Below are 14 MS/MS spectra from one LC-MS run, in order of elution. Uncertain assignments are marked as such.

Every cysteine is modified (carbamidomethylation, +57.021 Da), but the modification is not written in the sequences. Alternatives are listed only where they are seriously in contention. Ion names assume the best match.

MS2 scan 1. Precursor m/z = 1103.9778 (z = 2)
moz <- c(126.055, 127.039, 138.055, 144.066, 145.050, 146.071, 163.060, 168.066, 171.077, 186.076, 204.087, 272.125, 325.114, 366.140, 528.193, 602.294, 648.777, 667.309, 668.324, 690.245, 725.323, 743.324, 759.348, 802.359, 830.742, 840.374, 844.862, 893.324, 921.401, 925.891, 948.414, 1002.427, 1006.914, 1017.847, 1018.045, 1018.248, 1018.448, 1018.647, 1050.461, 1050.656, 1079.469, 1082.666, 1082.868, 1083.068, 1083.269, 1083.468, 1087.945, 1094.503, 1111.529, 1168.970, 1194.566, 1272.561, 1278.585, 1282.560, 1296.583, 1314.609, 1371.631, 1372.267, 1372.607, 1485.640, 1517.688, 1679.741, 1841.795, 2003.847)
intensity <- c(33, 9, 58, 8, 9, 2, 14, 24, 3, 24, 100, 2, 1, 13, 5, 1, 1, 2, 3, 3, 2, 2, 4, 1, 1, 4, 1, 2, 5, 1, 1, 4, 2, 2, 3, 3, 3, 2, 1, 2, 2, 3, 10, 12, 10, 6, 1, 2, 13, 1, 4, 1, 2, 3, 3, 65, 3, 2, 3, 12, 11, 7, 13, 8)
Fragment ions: 668.32 y5 | 802.36 b7 | 138.06 ox HexNAc fragment | 144.07 ox HexNAc fragment | 168.07 ox HexNAc-2H2O | 186.08 ox HexNAc-H2O | 204.09 ox HexNAc | 366.14 ox HexHexNAc | 528.19 ox Hex2HexNAc | 759.35 Y2 2+ | 840.37 Y3 2+ | 921.40 Y4 2+ | 1002.43 Y5 2+ | 1111.53 Y0 | 1314.61 Y1 | 1517.69 Y2 | 1679.74 Y3 | 1841.80 Y4 | 2003.85 Y5
Peptide: SINETQEYK plus an N-glycan near 1095 Da; its composition is open (prob. 90%)

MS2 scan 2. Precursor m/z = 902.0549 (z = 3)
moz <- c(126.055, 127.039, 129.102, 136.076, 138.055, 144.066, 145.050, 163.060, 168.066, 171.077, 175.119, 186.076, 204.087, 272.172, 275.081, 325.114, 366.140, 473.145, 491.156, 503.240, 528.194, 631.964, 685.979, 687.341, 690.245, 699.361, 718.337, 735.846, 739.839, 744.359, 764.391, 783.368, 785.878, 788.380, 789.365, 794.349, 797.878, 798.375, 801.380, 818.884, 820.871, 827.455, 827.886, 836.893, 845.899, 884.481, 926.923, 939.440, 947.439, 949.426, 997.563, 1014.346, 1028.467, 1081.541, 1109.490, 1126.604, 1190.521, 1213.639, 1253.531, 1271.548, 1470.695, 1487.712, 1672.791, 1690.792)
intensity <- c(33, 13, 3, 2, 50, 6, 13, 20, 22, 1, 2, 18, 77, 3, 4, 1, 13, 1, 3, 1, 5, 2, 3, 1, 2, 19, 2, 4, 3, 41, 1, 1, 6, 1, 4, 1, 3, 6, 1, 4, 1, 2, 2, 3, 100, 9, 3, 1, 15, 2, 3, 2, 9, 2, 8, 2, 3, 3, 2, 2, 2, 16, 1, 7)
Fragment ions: 175.12 y1 | 272.17 y2 | 503.24 y4 | 699.36 y6 | 827.46 y7 | 884.48 y8 | 997.56 y9 | 1126.60 y10 | 1213.64 y11 | 687.34 y12 2+ | 275.08 b2 | 491.16 b4 | 789.37 b7 | 473.15 b4-H2O | 138.06 ox HexNAc fragment | 144.07 ox HexNAc fragment | 168.07 ox HexNAc-2H2O | 186.08 ox HexNAc-H2O | 204.09 ox HexNAc | 366.14 ox HexHexNAc | 528.19 ox Hex2HexNAc | 631.96 Y2 3+ | 685.98 Y3 3+ | 744.36 Y0 2+ | 845.90 Y1 2+ | 947.44 Y2 2+ | 1028.47 Y3 2+ | 1109.49 Y4 2+ | 1190.52 Y5 2+ | 1487.71 Y0 | 1690.79 Y1
Peptide: N(+1216.42)CSEIGKPVACPR (prob. 90%)

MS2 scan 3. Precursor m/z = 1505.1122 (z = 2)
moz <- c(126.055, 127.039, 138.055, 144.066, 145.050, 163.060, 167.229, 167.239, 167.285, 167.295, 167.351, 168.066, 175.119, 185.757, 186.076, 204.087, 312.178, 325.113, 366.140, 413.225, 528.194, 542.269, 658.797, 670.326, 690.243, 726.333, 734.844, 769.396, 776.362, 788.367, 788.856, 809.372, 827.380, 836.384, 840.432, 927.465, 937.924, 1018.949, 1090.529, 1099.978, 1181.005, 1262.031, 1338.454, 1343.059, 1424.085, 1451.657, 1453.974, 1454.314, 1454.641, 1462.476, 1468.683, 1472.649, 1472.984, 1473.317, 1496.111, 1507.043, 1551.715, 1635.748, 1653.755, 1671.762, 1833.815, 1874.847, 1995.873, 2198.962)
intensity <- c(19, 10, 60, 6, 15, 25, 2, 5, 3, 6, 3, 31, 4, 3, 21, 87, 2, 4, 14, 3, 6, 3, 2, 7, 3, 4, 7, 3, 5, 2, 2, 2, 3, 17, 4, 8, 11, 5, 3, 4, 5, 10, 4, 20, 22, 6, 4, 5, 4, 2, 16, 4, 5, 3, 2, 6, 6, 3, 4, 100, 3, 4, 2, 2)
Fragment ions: 175.12 y1 | 312.18 y2 | 413.23 y3 | 542.27 y4 | 670.33 y5 | 769.40 y6 | 840.43 y7 | 927.47 y8 | 1090.53 y9 | 138.06 ox HexNAc fragment | 144.07 ox HexNAc fragment | 168.07 ox HexNAc-2H2O | 186.08 ox HexNAc-H2O | 204.09 ox HexNAc | 366.14 ox HexHexNAc | 528.19 ox Hex2HexNAc | 734.84 Y0 2+ | 836.38 Y1 2+ | 937.92 Y2 2+ | 1018.95 Y3 2+ | 1099.98 Y4 2+ | 1181.01 Y5 2+ | 1468.68 Y0 | 1671.76 Y1 | 1874.85 Y2 | 2198.96 Y4
Peptide: YTN(+1540.53)YSAVQETHR (prob. 90%)

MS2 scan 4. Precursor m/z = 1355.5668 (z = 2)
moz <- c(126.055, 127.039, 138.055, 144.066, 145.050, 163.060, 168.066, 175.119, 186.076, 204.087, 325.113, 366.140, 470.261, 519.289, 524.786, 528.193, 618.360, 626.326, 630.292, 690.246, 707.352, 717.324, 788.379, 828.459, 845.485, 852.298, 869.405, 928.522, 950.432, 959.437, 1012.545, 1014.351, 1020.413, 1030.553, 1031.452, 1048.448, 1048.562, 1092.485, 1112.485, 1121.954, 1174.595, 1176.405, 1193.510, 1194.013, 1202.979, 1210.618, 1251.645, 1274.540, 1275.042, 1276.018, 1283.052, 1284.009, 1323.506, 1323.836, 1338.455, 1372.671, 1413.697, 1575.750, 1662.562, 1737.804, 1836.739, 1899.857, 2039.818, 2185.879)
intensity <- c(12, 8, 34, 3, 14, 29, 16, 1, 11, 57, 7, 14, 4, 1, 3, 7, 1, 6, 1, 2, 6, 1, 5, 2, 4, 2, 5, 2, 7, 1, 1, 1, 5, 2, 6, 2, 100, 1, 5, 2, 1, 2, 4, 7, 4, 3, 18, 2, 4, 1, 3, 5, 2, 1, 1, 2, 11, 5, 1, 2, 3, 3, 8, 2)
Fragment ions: 175.12 y1 | 519.29 y5 | 618.36 y6 | 138.06 ox HexNAc fragment | 144.07 ox HexNAc fragment | 168.07 ox HexNAc-2H2O | 186.08 ox HexNAc-H2O | 204.09 ox HexNAc | 366.14 ox HexHexNAc | 524.79 Y1 2+ | 528.19 ox Hex2HexNAc | 626.33 Y2 2+ | 707.35 Y3 2+ | 788.38 Y4 2+ | 845.49 Y0 | 869.41 Y5 2+ | 1048.56 Y1 | 1251.65 Y2 | 1413.70 Y3 | 1575.75 Y4 | 1737.80 Y5
Peptide: IN(+1864.63)VTATAR (prob. 90%)

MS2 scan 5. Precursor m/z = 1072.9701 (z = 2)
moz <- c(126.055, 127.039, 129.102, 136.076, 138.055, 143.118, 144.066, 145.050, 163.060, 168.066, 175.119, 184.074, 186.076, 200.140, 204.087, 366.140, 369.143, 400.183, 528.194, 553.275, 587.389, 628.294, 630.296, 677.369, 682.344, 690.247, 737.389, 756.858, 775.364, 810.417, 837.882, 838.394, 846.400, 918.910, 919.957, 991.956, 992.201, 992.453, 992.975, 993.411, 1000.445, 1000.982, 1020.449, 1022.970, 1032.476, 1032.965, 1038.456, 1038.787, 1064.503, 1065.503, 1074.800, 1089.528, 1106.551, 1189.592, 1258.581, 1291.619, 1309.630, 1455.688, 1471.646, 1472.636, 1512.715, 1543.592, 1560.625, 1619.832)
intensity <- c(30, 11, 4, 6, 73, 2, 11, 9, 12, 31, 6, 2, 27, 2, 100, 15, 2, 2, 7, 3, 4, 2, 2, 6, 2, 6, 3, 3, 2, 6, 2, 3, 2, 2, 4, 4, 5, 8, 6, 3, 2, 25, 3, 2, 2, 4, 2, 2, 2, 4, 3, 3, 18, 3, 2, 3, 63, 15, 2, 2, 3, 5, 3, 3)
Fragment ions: 400.18 b4 | 628.29 b6 | 775.36 b7 | 846.40 b8 | 129.10 y1-H2O | 138.06 ox HexNAc fragment | 144.07 ox HexNAc fragment | 168.07 ox HexNAc-2H2O | 186.08 ox HexNAc-H2O | 204.09 ox HexNAc | 366.14 ox HexHexNAc | 528.19 ox Hex2HexNAc | 756.86 Y2 2+ | 837.88 Y3 2+ | 918.91 Y4 2+ | 1106.55 Y0 | 1309.63 Y1 | 1455.69 Y1+Fuc | 1512.72 Y2
Peptide: AEQALDFAN(+1038.38)K (prob. 90%)

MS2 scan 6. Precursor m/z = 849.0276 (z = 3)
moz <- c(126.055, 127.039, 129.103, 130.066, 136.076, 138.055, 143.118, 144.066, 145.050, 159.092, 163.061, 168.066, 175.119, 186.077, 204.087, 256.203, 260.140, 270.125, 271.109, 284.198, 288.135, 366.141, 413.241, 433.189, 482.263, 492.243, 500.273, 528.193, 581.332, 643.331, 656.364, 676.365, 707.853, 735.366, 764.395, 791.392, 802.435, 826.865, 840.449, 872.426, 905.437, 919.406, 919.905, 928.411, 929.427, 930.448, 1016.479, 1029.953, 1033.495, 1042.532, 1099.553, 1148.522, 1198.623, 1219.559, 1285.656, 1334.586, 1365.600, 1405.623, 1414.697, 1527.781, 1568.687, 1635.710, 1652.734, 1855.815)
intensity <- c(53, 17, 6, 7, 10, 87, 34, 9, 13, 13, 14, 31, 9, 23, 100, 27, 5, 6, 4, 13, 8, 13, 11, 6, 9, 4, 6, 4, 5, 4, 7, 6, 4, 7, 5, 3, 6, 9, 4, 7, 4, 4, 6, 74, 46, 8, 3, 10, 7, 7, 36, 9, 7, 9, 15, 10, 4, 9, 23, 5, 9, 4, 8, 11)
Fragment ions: 175.12 y1 | 1016.48 y9 | 1365.60 y12 | 288.14 b2 | 928.41 y8-NH3 | 270.13 b2-H2O | 433.19 b3-H2O | 260.14 a2 | 138.06 ox HexNAc fragment | 144.07 ox HexNAc fragment | 168.07 ox HexNAc-2H2O | 186.08 ox HexNAc-H2O | 204.09 ox HexNAc | 366.14 ox HexHexNAc | 528.19 ox Hex2HexNAc | 826.87 Y0 2+ | 1029.95 Y2 2+ | 1652.73 Y0 | 1855.82 Y1 | 136.08 imm Y | 159.09 imm W
Peptide: WTYADADQNDALNR carrying about 892 Da of N-glycan of unsettled composition (prob. 90%)

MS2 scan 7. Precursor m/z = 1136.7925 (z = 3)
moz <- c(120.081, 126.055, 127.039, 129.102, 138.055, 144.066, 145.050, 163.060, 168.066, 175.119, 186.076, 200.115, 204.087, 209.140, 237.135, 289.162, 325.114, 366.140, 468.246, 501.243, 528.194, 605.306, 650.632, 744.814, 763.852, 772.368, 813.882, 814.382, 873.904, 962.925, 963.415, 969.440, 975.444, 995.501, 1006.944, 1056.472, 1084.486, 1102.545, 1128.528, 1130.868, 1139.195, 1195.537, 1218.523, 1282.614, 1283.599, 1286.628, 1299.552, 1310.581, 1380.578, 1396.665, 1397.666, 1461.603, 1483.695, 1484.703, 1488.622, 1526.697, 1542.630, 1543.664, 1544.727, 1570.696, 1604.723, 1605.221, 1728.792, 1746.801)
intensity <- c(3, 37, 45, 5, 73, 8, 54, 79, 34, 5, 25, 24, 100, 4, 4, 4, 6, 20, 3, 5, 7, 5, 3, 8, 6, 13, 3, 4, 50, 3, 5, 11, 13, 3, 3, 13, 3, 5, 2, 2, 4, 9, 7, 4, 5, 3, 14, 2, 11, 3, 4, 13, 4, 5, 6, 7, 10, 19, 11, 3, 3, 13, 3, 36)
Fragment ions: 468.25 y4 | 605.31 y5 | 995.50 y8 | 1282.61 y11 | 1396.67 y12 | 1310.58 b11 | 129.10 y1-H2O | 1380.58 b12-NH3 | 138.06 ox HexNAc fragment | 144.07 ox HexNAc fragment | 168.07 ox HexNAc-2H2O | 186.08 ox HexNAc-H2O | 204.09 ox HexNAc | 366.14 ox HexHexNAc | 528.19 ox Hex2HexNAc | 650.63 Y2 3+ | 772.37 Y0 2+ | 873.90 Y1 2+ | 975.44 Y2 2+ | 1056.47 Y3 2+ | 1218.52 Y5 2+ | 1746.80 Y1 | 120.08 imm F | 1397.67 y12 13C
Peptide: FN(+1864.63)GTEYNIHSFSK (prob. 90%)

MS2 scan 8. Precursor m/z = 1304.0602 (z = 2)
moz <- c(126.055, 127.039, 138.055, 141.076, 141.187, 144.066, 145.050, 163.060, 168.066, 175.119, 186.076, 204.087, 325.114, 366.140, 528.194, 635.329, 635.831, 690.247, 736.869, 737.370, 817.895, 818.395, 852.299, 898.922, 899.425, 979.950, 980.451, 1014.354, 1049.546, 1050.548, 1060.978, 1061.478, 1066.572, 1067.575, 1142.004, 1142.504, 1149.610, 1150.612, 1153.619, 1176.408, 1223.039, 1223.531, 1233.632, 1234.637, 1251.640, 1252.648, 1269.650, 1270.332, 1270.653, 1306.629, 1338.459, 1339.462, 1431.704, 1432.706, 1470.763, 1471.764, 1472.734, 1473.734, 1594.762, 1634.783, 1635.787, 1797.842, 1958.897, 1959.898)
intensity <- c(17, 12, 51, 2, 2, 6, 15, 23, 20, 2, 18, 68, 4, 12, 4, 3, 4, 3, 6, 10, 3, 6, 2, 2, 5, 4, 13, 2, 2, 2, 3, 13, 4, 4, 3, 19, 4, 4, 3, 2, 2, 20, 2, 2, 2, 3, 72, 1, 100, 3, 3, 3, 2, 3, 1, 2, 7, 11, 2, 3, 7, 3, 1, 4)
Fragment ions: nothing assigned
Peptide: no confident match

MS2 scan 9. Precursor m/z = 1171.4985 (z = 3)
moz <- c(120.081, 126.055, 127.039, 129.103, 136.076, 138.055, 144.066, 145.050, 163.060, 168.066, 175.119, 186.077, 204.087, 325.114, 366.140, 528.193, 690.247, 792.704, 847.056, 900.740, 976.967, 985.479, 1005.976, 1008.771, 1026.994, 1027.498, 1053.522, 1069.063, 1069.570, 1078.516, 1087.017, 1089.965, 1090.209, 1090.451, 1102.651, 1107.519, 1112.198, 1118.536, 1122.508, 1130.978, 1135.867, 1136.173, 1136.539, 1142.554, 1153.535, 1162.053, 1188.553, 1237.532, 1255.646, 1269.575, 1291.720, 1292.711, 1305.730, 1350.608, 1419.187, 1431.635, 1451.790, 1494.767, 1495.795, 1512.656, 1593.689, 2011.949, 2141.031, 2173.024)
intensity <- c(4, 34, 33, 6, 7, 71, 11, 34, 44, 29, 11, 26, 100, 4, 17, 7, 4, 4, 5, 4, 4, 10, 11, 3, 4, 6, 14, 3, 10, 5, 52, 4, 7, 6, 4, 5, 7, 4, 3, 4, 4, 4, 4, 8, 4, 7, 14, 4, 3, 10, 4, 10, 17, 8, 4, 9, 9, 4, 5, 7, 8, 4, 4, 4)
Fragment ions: 175.12 y1 | 1142.55 y9 | 1255.65 y10 | 138.06 ox HexNAc fragment | 144.07 ox HexNAc fragment | 168.07 ox HexNAc-2H2O | 186.08 ox HexNAc-H2O | 204.09 ox HexNAc | 366.14 ox HexHexNAc | 528.19 ox Hex2HexNAc | 792.70 Y2 3+ | 900.74 Y4 3+ | 985.48 Y0 2+ | 1087.02 Y1 2+ | 1188.55 Y2 2+ | 1269.58 Y3 2+ | 1350.61 Y4 2+ | 1431.64 Y5 2+ | 2173.02 Y1 | 120.08 imm F | 136.08 imm Y
Peptide: AYN(+1540.53)QTHIYFEQVSVDR with an M+2 precursor (prob. 90%)

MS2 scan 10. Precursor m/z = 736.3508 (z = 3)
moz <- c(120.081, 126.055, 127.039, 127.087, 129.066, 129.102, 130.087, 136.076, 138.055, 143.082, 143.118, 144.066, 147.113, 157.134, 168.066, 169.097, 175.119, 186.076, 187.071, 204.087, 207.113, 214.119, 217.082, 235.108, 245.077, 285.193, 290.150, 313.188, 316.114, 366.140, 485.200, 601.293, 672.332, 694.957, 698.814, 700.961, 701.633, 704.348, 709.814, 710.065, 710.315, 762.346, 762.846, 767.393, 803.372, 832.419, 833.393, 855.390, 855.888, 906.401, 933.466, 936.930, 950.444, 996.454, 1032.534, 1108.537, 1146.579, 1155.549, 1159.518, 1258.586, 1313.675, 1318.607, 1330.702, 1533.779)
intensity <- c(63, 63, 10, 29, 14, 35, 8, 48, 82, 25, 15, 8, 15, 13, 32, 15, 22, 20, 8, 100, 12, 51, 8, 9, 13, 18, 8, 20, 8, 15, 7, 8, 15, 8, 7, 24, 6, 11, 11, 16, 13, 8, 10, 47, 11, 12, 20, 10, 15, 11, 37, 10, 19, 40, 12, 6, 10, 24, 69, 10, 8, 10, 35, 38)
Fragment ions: 175.12 y1 | 832.42 y7 | 933.47 y8 | 1032.53 y9 | 1146.58 y10 | 157.13 a2 | 138.06 ox HexNAc fragment | 144.07 ox HexNAc fragment | 168.07 ox HexNAc-2H2O | 186.08 ox HexNAc-H2O | 204.09 ox HexNAc | 366.14 ox HexHexNAc | 767.39 Y1 2+ | 1330.70 Y0 | 1533.78 Y1
Peptide: AINVTNDVESLR carrying about 876 Da of N-glycan of unsettled composition (prob. 90%)

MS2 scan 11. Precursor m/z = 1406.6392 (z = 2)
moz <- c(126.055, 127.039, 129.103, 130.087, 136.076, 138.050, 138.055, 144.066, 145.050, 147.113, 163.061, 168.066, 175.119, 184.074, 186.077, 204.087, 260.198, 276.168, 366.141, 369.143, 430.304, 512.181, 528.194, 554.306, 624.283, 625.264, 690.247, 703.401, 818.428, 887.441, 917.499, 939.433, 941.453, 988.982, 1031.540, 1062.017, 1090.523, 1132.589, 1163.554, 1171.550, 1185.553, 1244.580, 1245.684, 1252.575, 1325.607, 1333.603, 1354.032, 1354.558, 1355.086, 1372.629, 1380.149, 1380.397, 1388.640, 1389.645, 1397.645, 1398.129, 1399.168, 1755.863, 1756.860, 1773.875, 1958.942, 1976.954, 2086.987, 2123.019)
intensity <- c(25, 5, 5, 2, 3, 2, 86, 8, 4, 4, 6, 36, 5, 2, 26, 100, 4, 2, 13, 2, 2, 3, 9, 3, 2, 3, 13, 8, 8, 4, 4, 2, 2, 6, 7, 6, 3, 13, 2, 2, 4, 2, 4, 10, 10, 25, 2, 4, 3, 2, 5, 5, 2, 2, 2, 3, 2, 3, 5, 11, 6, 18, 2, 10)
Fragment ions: 147.11 y1 | 260.20 y2 | 430.30 y4 | 703.40 y7 | 818.43 y8 | 917.50 y9 | 1031.54 y10 | 1132.59 y11 | 129.10 y1-H2O | 130.09 y1-NH3 | 512.18 b5-NH3 | 624.28 b6-H2O | 625.26 b6-NH3 | 939.43 b9-NH3 | 138.06 ox HexNAc fragment | 144.07 ox HexNAc fragment | 168.07 ox HexNAc-2H2O | 186.08 ox HexNAc-H2O | 204.09 ox HexNAc | 366.14 ox HexHexNAc | 528.19 ox Hex2HexNAc | 887.44 Y0 2+ | 988.98 Y1 2+ | 1062.02 Y1+Fuc 2+ | 1090.52 Y2 2+ | 1163.55 Y2+Fuc 2+ | 1171.55 Y3 2+ | 1252.58 Y4 2+ | 1333.60 Y5 2+ | 1773.88 Y0 | 1976.95 Y1 | 2123.02 Y1+Fuc
Peptide: EGPMNLTNVDGSEAVLK carrying about 1038 Da of N-glycan of unsettled composition (prob. 90%)

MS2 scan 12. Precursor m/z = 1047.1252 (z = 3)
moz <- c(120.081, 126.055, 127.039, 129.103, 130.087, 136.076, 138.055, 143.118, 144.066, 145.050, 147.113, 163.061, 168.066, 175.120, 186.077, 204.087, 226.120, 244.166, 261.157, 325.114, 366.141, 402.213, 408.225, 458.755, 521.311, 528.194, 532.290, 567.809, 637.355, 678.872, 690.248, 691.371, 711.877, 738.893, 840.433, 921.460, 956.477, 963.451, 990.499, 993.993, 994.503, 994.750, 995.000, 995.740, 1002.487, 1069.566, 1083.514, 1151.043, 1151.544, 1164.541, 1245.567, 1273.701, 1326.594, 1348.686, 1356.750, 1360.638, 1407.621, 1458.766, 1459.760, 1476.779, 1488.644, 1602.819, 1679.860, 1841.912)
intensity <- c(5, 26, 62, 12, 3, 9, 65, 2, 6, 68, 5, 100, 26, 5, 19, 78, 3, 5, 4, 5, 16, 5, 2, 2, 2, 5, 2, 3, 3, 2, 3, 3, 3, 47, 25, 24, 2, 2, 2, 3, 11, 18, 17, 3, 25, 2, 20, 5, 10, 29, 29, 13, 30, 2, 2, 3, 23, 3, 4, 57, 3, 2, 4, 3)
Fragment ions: 147.11 y1 | 261.16 y2 | 408.23 y3 | 521.31 y4 | 129.10 y1-H2O | 130.09 y1-NH3 | 138.06 ox HexNAc fragment | 144.07 ox HexNAc fragment | 168.07 ox HexNAc-2H2O | 186.08 ox HexNAc-H2O | 204.09 ox HexNAc | 366.14 ox HexHexNAc | 528.19 ox Hex2HexNAc | 637.36 Y0 2+ | 738.89 Y1 2+ | 840.43 Y2 2+ | 921.46 Y3 2+ | 1002.49 Y4 2+ | 1083.51 Y5 2+ | 1273.70 Y0 | 1476.78 Y1 | 1679.86 Y2 | 1841.91 Y3 | 120.08 imm F | 136.08 imm Y
Peptide: KYNFTVLFNK plus an N-glycan near 1865 Da; its composition is open, taking the precursor as the M+1 isotope peak (prob. 90%)

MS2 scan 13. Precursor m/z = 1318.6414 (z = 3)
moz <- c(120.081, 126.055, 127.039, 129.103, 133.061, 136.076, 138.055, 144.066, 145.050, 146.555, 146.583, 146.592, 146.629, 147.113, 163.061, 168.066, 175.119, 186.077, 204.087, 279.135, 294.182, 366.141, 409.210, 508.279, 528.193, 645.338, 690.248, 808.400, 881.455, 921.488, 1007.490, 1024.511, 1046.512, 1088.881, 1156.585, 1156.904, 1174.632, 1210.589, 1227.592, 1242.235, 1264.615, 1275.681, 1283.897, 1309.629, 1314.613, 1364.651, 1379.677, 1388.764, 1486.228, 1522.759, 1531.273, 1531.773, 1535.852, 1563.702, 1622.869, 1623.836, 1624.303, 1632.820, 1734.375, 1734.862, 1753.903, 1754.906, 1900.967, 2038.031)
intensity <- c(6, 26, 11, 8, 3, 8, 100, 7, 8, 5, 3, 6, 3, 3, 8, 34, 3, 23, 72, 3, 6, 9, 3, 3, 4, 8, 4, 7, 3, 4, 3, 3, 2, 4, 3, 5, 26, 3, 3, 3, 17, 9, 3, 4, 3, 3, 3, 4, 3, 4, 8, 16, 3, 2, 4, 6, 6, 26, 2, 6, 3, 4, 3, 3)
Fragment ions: 147.11 y1 | 294.18 y2 | 409.21 y3 | 508.28 y4 | 645.34 y5 | 808.40 y6 | 921.49 y7 | 1174.63 y10 | 1275.68 y11 | 1388.76 y12 | 1622.87 y14 | 1753.90 y15 | 1900.97 y16 | 2038.03 y17 | 1024.51 b8 | 129.10 y1-H2O | 1007.49 b8-NH3 | 138.06 ox HexNAc fragment | 144.07 ox HexNAc fragment | 168.07 ox HexNAc-2H2O | 186.08 ox HexNAc-H2O | 204.09 ox HexNAc | 366.14 ox HexHexNAc | 528.19 ox Hex2HexNAc | 1088.88 Y1 3+ | 1210.59 Y3 3+ | 1264.62 Y4 3+ | 1531.27 Y0 2+ | 1632.82 Y1 2+ | 120.08 imm F | 136.08 imm Y | 1531.77 Y0 2+ 13C | 1754.91 y15 13C
Peptide: KNQTEIFYHFMSFLTPGVIYHVDFK plus an N-glycan near 892 Da; its composition is open (prob. 90%)

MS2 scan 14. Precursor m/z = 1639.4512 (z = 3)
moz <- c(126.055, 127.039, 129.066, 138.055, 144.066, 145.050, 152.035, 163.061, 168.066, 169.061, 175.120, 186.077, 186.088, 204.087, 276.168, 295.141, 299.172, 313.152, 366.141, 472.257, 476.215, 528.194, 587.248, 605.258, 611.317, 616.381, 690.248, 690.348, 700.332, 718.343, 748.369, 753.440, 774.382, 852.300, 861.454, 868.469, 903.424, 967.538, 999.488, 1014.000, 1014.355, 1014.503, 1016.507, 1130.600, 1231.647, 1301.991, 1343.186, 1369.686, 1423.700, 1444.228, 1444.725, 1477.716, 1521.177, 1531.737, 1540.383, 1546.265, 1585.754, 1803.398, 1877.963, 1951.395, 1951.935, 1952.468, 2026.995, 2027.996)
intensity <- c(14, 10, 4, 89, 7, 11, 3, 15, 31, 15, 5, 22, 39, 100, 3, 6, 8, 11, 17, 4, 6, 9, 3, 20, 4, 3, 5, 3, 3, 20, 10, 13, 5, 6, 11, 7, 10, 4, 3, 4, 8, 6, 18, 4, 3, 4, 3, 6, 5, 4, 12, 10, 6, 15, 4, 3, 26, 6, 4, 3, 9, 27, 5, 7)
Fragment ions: nothing assigned
Peptide: unknown

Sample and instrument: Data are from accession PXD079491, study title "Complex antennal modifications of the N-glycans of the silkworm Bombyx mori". Material from Bombyx mori was analysed. The study characterises the N-glycome and N-glycoproteome of the silkworm Bombyx mori larvae and pupae, including virus-susceptible and virus-resistant strains, and finds glucuronylated and phosphorylcholine-modified glycans. The deposited run is a HILIC-enriched tryptic glycopeptide sample used to identify which proteins carry these glycans. The sample: extract: HILIC glycopeptide enrichment, trypsin in-solution digest. Digestion enzyme: trypsin. MS instrument: Q Exactive HF | fragmentation: HCD.